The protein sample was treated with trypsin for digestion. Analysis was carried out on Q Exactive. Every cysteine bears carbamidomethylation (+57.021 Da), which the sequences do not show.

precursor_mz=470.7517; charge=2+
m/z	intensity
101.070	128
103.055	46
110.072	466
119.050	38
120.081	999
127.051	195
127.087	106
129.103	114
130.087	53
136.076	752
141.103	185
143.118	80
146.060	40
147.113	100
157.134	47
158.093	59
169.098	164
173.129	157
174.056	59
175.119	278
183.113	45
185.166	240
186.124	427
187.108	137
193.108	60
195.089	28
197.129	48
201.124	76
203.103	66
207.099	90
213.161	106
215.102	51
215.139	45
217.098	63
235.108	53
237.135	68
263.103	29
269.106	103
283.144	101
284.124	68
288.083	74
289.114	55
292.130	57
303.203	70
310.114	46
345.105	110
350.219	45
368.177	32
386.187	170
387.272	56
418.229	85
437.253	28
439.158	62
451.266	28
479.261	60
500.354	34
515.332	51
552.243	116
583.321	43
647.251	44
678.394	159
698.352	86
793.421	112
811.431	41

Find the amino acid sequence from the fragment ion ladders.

The 2+ precursor at m/z 470.7517 corresponds to a neutral mass of 939.489 Da.

y series, read from the C-terminus, beginning at water plus a proton (19.018):
y1 175.119: +156.101 = R
y3 387.272: +212.153 = maybe L/I + V; order not shown
y4 515.332: +128.060 = Q
y5 678.394: +163.062 = Y
y6 793.421: +115.027 = D
The whole peptide (MH+) lies 147.08 above the last y ion, matching F

These steps get as far as FDYQ[212.153 Da]R, leaving the gaps open.

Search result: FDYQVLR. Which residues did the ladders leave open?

212.153: VL, 212.152 by calculation
Its calculated mass is 939.481 Da, and the precursor gives 939.489.

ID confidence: firm, 99%
Matched peaks: 101.070: imm. Q, 120.081: imm. F, 136.076: imm. Y, 158.093: y1-NH3, 175.119: y1, 235.108: a2, 263.103: b2, 387.272: y3, 515.332: y4, 678.394: y5, 793.421: y6